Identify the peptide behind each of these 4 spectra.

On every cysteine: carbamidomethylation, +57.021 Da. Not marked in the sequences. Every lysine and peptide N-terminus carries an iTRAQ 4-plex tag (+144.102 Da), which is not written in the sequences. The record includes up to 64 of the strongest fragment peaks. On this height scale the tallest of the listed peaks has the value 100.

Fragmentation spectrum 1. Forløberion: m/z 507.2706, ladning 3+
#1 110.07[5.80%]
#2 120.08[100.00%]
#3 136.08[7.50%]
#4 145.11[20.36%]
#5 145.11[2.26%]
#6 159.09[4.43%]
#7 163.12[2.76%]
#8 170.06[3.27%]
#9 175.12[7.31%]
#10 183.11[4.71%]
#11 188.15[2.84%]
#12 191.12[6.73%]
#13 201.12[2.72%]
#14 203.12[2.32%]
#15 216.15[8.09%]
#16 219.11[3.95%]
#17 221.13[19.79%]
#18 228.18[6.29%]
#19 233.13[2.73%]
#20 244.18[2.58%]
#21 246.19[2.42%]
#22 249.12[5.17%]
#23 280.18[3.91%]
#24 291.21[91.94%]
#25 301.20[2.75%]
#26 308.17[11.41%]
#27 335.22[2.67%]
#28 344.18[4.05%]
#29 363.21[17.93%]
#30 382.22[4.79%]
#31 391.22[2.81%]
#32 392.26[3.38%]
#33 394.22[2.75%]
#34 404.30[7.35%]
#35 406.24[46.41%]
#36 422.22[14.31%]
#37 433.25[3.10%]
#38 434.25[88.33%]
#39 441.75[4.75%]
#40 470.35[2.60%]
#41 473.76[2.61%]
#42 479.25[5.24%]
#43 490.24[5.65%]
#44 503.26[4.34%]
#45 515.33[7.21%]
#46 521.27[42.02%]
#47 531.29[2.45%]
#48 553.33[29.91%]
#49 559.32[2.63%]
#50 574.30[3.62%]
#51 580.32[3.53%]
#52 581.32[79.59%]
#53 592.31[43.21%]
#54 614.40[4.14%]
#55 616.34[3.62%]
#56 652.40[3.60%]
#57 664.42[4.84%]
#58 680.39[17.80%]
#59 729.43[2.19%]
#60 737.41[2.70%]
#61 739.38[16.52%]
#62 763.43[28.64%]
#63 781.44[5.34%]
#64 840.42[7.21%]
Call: AFAFVTFADDK
Estimated confidence: secure
Formula: C67[13C]6H106N14[15N]2O19 | Monoisotopic mass: 1518.7962 Da | Mass error: -4.1 ppm | Order not fixed by the main ion series: none
Labelled peaks:
#1 110.07[5.80%] = unassigned
#2 120.08[100.00%] = imm. F
#3 136.08[7.50%] = unassigned
#4 145.11[20.36%] = cleaved tag
#5 145.11[2.26%] = unassigned
#6 159.09[4.43%] = unassigned
#7 163.12[2.76%] = unassigned
#8 170.06[3.27%] = unassigned
#9 175.12[7.31%] = unassigned
#10 183.11[4.71%] = internal VT-H2O
#11 188.15[2.84%] = a1
#12 191.12[6.73%] = internal FA-CO
#13 201.12[2.72%] = internal VT
#14 203.12[2.32%] = unassigned
#15 216.15[8.09%] = b1
#16 219.11[3.95%] = internal FA
#17 221.13[19.79%] = internal TF-CO
#18 228.18[6.29%] = unassigned
#19 233.13[2.73%] = unassigned
#20 244.18[2.58%] = unassigned
#21 246.19[2.42%] = unassigned
#22 249.12[5.17%] = internal TF
#23 280.18[3.91%] = unassigned
#24 291.21[91.94%] = y1
#25 301.20[2.75%] = unassigned
#26 308.17[11.41%] = unassigned
#27 335.22[2.67%] = a2
#28 344.18[4.05%] = unassigned
#29 363.21[17.93%] = b2
#30 382.22[4.79%] = unassigned
#31 391.22[2.81%] = unassigned
#32 392.26[3.38%] = unassigned
#33 394.22[2.75%] = unassigned
#34 404.30[7.35%] = unassigned
#35 406.24[46.41%] = y2
#36 422.22[14.31%] = unassigned
#37 433.25[3.10%] = unassigned
#38 434.25[88.33%] = b3
#39 441.75[4.75%] = unassigned
#40 470.35[2.60%] = unassigned
#41 473.76[2.61%] = unassigned
#42 479.25[5.24%] = unassigned
#43 490.24[5.65%] = unassigned
#44 503.26[4.34%] = y3-H2O
#45 515.33[7.21%] = unassigned
#46 521.27[42.02%] = y3
#47 531.29[2.45%] = unassigned
#48 553.33[29.91%] = a4
#49 559.32[2.63%] = unassigned
#50 574.30[3.62%] = y4-H2O
#51 580.32[3.53%] = unassigned
#52 581.32[79.59%] = b4
#53 592.31[43.21%] = y4
#54 614.40[4.14%] = unassigned
#55 616.34[3.62%] = unassigned
#56 652.40[3.60%] = a5
#57 664.42[4.84%] = unassigned
#58 680.39[17.80%] = b5
#59 729.43[2.19%] = unassigned
#60 737.41[2.70%] = unassigned
#61 739.38[16.52%] = y5
#62 763.43[28.64%] = b6-H2O
#63 781.44[5.34%] = b6
#64 840.42[7.21%] = y6

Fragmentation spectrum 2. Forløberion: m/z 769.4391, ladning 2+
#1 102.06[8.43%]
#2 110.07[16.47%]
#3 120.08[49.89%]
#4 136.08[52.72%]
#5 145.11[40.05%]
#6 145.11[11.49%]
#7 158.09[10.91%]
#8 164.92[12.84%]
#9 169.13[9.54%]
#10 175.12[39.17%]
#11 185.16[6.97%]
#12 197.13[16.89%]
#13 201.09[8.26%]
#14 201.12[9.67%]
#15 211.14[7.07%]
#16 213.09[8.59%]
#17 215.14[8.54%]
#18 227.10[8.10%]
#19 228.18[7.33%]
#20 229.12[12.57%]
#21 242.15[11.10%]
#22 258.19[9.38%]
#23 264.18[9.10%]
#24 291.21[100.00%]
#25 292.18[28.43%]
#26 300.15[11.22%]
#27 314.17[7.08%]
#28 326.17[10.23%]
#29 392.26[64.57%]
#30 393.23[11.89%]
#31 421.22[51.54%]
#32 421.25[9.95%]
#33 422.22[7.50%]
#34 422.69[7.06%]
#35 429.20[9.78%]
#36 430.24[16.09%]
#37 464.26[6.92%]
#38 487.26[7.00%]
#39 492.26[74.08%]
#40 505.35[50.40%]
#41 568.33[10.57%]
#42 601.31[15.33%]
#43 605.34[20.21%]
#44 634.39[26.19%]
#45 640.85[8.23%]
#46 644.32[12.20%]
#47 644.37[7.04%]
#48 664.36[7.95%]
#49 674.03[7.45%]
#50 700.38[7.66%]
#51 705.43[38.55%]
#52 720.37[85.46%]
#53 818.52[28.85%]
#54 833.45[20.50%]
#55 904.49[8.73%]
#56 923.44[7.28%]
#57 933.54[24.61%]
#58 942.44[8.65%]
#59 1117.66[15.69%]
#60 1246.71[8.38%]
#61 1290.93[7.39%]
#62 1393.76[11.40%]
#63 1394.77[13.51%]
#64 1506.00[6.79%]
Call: FEALDLAELTK
Estimated confidence: secure
Formula: C65[13C]6H116N14[15N]2O21 | Monoisotopic mass: 1536.8643 Da | Mass error: -0.4 ppm | Order not fixed by the main ion series: none
Labelled peaks:
#1 102.06[8.43%] = imm. E
#2 110.07[16.47%] = unassigned
#3 120.08[49.89%] = imm. F
#4 136.08[52.72%] = unassigned
#5 145.11[40.05%] = cleaved tag
#6 145.11[11.49%] = unassigned
#7 158.09[10.91%] = unassigned
#8 164.92[12.84%] = unassigned
#9 169.13[9.54%] = unassigned
#10 175.12[39.17%] = unassigned
#11 185.16[6.97%] = unassigned
#12 197.13[16.89%] = internal LT-H2O
#13 201.09[8.26%] = internal EA
#14 201.12[9.67%] = internal LD-CO
#15 211.14[7.07%] = unassigned
#16 213.09[8.59%] = unassigned
#17 215.14[8.54%] = internal LT
#18 227.10[8.10%] = unassigned
#19 228.18[7.33%] = unassigned
#20 229.12[12.57%] = internal LD
#21 242.15[11.10%] = unassigned
#22 258.19[9.38%] = unassigned
#23 264.18[9.10%] = a1
#24 291.21[100.00%] = y1
#25 292.18[28.43%] = b1
#26 300.15[11.22%] = internal ALD
#27 314.17[7.08%] = internal EAL
#28 326.17[10.23%] = unassigned
#29 392.26[64.57%] = y2
#30 393.23[11.89%] = a2
#31 421.22[51.54%] = b2
#32 421.25[9.95%] = unassigned
#33 422.22[7.50%] = unassigned
#34 422.69[7.06%] = unassigned
#35 429.20[9.78%] = internal EALD
#36 430.24[16.09%] = unassigned
#37 464.26[6.92%] = a3
#38 487.26[7.00%] = unassigned
#39 492.26[74.08%] = b3
#40 505.35[50.40%] = y3
#41 568.33[10.57%] = unassigned
#42 601.31[15.33%] = unassigned
#43 605.34[20.21%] = b4
#44 634.39[26.19%] = y4
#45 640.85[8.23%] = unassigned
#46 644.32[12.20%] = unassigned
#47 644.37[7.04%] = unassigned
#48 664.36[7.95%] = unassigned
#49 674.03[7.45%] = unassigned
#50 700.38[7.66%] = unassigned
#51 705.43[38.55%] = y5
#52 720.37[85.46%] = b5
#53 818.52[28.85%] = y6
#54 833.45[20.50%] = b6
#55 904.49[8.73%] = b7
#56 923.44[7.28%] = unassigned
#57 933.54[24.61%] = y7
#58 942.44[8.65%] = unassigned
#59 1117.66[15.69%] = y9
#60 1246.71[8.38%] = y10
#61 1290.93[7.39%] = unassigned
#62 1393.76[11.40%] = unassigned
#63 1394.77[13.51%] = unassigned
#64 1506.00[6.79%] = unassigned

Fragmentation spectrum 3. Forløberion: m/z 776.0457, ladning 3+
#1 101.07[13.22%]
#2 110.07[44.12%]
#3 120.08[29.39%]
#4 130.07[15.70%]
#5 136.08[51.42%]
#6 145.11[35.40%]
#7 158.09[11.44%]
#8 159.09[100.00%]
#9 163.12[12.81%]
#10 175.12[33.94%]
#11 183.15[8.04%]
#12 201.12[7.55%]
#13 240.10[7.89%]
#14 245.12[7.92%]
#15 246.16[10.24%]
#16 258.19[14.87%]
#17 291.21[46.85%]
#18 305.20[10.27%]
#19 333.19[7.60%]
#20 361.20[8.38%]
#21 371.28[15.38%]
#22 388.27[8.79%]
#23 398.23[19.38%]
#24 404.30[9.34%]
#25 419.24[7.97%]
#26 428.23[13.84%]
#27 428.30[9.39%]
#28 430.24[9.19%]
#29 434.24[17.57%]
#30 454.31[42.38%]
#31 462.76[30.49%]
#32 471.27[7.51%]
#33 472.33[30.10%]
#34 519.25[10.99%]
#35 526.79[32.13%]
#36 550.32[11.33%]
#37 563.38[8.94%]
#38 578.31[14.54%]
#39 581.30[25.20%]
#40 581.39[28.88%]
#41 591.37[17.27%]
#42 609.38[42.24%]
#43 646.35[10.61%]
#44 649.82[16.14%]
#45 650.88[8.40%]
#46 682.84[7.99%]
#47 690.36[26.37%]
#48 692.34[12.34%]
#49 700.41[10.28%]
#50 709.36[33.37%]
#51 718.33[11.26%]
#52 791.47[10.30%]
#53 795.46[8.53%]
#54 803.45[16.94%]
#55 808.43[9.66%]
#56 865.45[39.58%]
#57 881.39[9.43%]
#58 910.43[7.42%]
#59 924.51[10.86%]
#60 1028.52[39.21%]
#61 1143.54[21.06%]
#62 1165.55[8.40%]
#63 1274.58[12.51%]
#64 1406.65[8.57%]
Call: LLTHWEQMDYGVQFTASR
Estimated confidence: probable
Formula: C102[13C]3H156N27[15N]O30S | Monoisotopic mass: 2325.1334 Da | Mass error: -7.8 ppm | Order not fixed by the main ion series: A16-S17
Labelled peaks:
#1 101.07[13.22%] = imm. Q
#2 110.07[44.12%] = imm. H
#3 120.08[29.39%] = imm. F
#4 130.07[15.70%] = unassigned
#5 136.08[51.42%] = imm. Y
#6 145.11[35.40%] = cleaved tag
#7 158.09[11.44%] = y1-NH3
#8 159.09[100.00%] = imm. W
#9 163.12[12.81%] = unassigned
#10 175.12[33.94%] = y1
#11 183.15[8.04%] = unassigned
#12 201.12[7.55%] = unassigned
#13 240.10[7.89%] = unassigned
#14 245.12[7.92%] = y2-NH3
#15 246.16[10.24%] = unassigned
#16 258.19[14.87%] = b1
#17 291.21[46.85%] = unassigned
#18 305.20[10.27%] = b4++
#19 333.19[7.60%] = y3
#20 361.20[8.38%] = unassigned
#21 371.28[15.38%] = b2
#22 388.27[8.79%] = unassigned
#23 398.23[19.38%] = b5++
#24 404.30[9.34%] = unassigned
#25 419.24[7.97%] = unassigned
#26 428.23[13.84%] = unassigned
#27 428.30[9.39%] = unassigned
#28 430.24[9.19%] = unassigned
#29 434.24[17.57%] = y4
#30 454.31[42.38%] = b3-H2O
#31 462.76[30.49%] = b6++
#32 471.27[7.51%] = unassigned
#33 472.33[30.10%] = b3
#34 519.25[10.99%] = unassigned
#35 526.79[32.13%] = b7++
#36 550.32[11.33%] = unassigned
#37 563.38[8.94%] = unassigned
#38 578.31[14.54%] = unassigned
#39 581.30[25.20%] = y5
#40 581.39[28.88%] = a4
#41 591.37[17.27%] = b4-H2O
#42 609.38[42.24%] = b4
#43 646.35[10.61%] = unassigned
#44 649.82[16.14%] = b9++
#45 650.88[8.40%] = unassigned
#46 682.84[7.99%] = unassigned
#47 690.36[26.37%] = unassigned
#48 692.34[12.34%] = y6-NH3
#49 700.41[10.28%] = unassigned
#50 709.36[33.37%] = y6
#51 718.33[11.26%] = unassigned
#52 791.47[10.30%] = unassigned
#53 795.46[8.53%] = b5
#54 803.45[16.94%] = unassigned
#55 808.43[9.66%] = y7
#56 865.45[39.58%] = y8
#57 881.39[9.43%] = unassigned
#58 910.43[7.42%] = unassigned
#59 924.51[10.86%] = b6
#60 1028.52[39.21%] = y9
#61 1143.54[21.06%] = y10
#62 1165.55[8.40%] = unassigned
#63 1274.58[12.51%] = y11
#64 1406.65[8.57%] = unassigned

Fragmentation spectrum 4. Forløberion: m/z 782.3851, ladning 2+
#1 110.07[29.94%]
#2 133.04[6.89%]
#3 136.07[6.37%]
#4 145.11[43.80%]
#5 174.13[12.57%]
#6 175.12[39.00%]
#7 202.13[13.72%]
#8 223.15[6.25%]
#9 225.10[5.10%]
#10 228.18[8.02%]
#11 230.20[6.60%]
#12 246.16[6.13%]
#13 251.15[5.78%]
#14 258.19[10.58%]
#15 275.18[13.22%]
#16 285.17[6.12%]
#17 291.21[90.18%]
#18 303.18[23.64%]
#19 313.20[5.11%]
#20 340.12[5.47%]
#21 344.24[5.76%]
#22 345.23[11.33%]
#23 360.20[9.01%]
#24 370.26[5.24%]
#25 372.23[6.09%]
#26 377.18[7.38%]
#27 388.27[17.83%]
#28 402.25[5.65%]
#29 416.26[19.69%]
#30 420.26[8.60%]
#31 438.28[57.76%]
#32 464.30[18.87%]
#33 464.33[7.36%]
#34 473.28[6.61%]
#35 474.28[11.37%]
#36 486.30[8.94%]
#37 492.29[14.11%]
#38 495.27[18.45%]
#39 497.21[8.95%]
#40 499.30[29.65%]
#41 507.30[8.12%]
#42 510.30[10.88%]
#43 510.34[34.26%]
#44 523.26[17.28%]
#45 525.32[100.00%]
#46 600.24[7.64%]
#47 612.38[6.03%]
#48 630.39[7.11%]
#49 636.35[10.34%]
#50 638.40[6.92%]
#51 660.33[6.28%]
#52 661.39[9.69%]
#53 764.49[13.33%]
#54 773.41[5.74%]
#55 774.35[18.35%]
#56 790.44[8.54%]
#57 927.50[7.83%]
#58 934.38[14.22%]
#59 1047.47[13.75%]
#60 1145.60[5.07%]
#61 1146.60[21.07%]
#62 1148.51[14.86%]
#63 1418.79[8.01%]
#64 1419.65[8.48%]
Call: GTLTLCPYHSDR
Estimated confidence: secure
Formula: C64[13C]3H106N19[15N]O21S | Monoisotopic mass: 1562.7633 Da | Mass error: -4.9 ppm | Order not fixed by the main ion series: P7-H9, S10-D11
Labelled peaks:
#1 110.07[29.94%] = imm. H
#2 133.04[6.89%] = imm. C(cam)
#3 136.07[6.37%] = imm. Y
#4 145.11[43.80%] = cleaved tag
#5 174.13[12.57%] = a1
#6 175.12[39.00%] = y1
#7 202.13[13.72%] = b1
#8 223.15[6.25%] = unassigned
#9 225.10[5.10%] = unassigned
#10 228.18[8.02%] = unassigned
#11 230.20[6.60%] = unassigned
#12 246.16[6.13%] = unassigned
#13 251.15[5.78%] = unassigned
#14 258.19[10.58%] = unassigned
#15 275.18[13.22%] = a2
#16 285.17[6.12%] = b2-H2O
#17 291.21[90.18%] = unassigned
#18 303.18[23.64%] = b2
#19 313.20[5.11%] = unassigned
#20 340.12[5.47%] = internal HSD
#21 344.24[5.76%] = unassigned
#22 345.23[11.33%] = unassigned
#23 360.20[9.01%] = unassigned
#24 370.26[5.24%] = unassigned
#25 372.23[6.09%] = unassigned
#26 377.18[7.38%] = y3
#27 388.27[17.83%] = a3
#28 402.25[5.65%] = unassigned
#29 416.26[19.69%] = b3
#30 420.26[8.60%] = unassigned
#31 438.28[57.76%] = unassigned
#32 464.30[18.87%] = unassigned
#33 464.33[7.36%] = unassigned
#34 473.28[6.61%] = unassigned
#35 474.28[11.37%] = unassigned
#36 486.30[8.94%] = unassigned
#37 492.29[14.11%] = unassigned
#38 495.27[18.45%] = unassigned
#39 497.21[8.95%] = y4-NH3
#40 499.30[29.65%] = b4-H2O
#41 507.30[8.12%] = unassigned
#42 510.30[10.88%] = unassigned
#43 510.34[34.26%] = unassigned
#44 523.26[17.28%] = unassigned
#45 525.32[100.00%] = unassigned
#46 600.24[7.64%] = internal PYHSD
#47 612.38[6.03%] = b5-H2O
#48 630.39[7.11%] = b5
#49 636.35[10.34%] = unassigned
#50 638.40[6.92%] = unassigned
#51 660.33[6.28%] = unassigned
#52 661.39[9.69%] = unassigned
#53 764.49[13.33%] = unassigned
#54 773.41[5.74%] = unassigned
#55 774.35[18.35%] = y6
#56 790.44[8.54%] = unassigned
#57 927.50[7.83%] = unassigned
#58 934.38[14.22%] = y7
#59 1047.47[13.75%] = y8
#60 1145.60[5.07%] = unassigned
#61 1146.60[21.07%] = unassigned
#62 1148.51[14.86%] = y9
#63 1418.79[8.01%] = unassigned
#64 1419.65[8.48%] = unassigned

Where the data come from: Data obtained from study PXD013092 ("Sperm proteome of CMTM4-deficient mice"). Sample species: Mus musculus. Recorded for this sample: material: sperm; itraq mix: Cmtm4 knockout and wild type. Digestion protease: trypsin. Acquired on Q Exactive.